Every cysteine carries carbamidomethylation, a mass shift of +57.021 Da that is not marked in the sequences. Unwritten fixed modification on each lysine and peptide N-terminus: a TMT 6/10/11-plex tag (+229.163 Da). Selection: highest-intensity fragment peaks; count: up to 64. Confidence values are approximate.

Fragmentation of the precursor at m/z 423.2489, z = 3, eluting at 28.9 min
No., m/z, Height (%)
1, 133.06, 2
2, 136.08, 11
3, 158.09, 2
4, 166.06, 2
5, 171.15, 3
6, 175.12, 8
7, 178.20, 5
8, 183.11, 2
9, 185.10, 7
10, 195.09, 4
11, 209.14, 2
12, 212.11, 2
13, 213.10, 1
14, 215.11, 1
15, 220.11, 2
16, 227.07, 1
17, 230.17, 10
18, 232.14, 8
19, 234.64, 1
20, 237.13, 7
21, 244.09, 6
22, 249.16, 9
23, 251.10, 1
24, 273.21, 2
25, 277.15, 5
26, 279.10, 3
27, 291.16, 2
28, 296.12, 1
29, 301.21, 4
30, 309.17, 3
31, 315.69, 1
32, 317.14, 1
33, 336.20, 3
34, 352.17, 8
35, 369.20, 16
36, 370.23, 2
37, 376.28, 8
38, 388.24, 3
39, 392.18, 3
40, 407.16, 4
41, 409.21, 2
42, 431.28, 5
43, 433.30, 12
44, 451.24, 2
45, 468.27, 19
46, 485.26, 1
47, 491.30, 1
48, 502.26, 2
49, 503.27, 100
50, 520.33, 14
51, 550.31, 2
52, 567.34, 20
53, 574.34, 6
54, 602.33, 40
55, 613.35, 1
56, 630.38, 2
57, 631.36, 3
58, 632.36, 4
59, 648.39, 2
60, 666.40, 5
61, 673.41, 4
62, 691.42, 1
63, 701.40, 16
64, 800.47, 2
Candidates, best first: {"ASDVVVVHGR": "99%"}
Modifications: only the fixed ones
Theoretical neutral mass: 1266.7247 Da
Matched intensity: 71%
Bonds covered: 9 of 9
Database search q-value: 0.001
Observed mass: 1266.725 Da
Specificity: one end was not made by the enzyme
Annotation: {"y1-17": 158.09, "y1": 175.12, "y3^2+": 185.10, "int. HG": 195.09, "int. VH-28": 209.14, "y2-17": 215.11, "tag ion": 230.17, "y2": 232.14, "y4^2+": 234.64, "int. VH": 237.13, "a1": 273.21, "b1": 301.21, "int. VVH": 336.20, "y3-17": 352.17, "y3": 369.20, "b2-18": 370.23, "b2": 388.24, "y4-17": 451.24, "y4": 468.27, "b3-18": 485.26, "b3": 503.27, "y5-17": 550.31, "y5": 567.34, "a4": 574.34, "b4": 602.33, "y6": 666.40, "a5": 673.41, "b5": 701.40, "b6": 800.47}

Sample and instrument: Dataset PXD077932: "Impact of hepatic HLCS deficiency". Taxon: Mus musculus. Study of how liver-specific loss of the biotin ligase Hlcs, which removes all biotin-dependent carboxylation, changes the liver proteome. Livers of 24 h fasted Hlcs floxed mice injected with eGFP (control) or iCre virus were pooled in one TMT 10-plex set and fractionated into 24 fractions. Sample details: run type: fraction series; material: liver; genotype: Hlcs floxed; time: 24 h fasted; tmt mix: eGFP-injected control and iCre-injected Hlcs liver knockout; fraction: 19. The enzyme used for digestion was trypsin. Measured on Orbitrap Fusion Lumos (HCD).